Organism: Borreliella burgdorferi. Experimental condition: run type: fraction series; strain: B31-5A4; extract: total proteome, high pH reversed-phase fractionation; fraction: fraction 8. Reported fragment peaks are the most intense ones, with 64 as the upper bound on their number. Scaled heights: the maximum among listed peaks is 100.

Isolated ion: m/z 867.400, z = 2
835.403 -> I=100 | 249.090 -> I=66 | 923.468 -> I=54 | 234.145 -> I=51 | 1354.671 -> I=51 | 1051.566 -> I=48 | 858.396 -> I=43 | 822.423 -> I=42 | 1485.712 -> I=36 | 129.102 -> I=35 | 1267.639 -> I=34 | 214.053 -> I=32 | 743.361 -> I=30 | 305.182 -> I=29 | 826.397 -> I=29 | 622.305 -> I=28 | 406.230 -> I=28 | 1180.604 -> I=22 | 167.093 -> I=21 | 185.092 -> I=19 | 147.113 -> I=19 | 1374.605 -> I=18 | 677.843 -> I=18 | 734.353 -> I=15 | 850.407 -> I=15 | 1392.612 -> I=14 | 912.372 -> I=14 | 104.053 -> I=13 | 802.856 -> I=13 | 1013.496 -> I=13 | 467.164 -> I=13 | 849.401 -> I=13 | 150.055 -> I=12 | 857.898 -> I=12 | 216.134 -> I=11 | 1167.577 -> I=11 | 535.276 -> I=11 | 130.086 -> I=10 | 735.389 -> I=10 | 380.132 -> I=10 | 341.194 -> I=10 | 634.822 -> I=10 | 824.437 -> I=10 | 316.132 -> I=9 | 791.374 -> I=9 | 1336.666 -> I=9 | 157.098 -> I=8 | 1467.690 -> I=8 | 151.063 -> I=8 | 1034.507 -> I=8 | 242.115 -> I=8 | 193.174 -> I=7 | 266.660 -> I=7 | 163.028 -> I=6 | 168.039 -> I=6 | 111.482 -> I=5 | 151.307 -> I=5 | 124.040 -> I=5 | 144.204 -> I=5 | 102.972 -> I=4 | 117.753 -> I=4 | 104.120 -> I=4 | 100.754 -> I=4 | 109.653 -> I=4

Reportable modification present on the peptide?
Yes, it bears oxidation on M2.

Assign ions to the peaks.
y1 = 147.113, y2 = 234.145, y3 = 305.182, y4 = 406.230, y5 = 535.276, y6 = 622.305, y7 = 735.389, y8 = 822.423, y9 = 923.468, y10 = 1051.566, y11 = 1180.604, y12 = 1267.639, y13 = 1354.671, y13++ = 677.843, y14 = 1485.712, y14++ = 743.361, b2 = 249.090, b3 = 380.132, b4 = 467.164, b8 = 912.372, y1-H2O = 129.102, y1-NH3 = 130.086, y2-H2O = 216.134, y13-H2O = 1336.666, y14-H2O = 1467.690, y14-H2O++ = 734.353, b2-CH4SO = 185.092, b3-CH4SO = 316.132, prec-CH4SO++ = 835.403, prec-H2O++ = 858.396, imm M = 104.053

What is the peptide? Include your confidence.
TM[+15.9949]MSSEKTSLSETASK [0.99]

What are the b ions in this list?
b2, b3, b4 and b8.

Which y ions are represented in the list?
y1, y2, y3, y4, y5, y6, y7, y8, y9, y10, y11, y12, y13 and y14.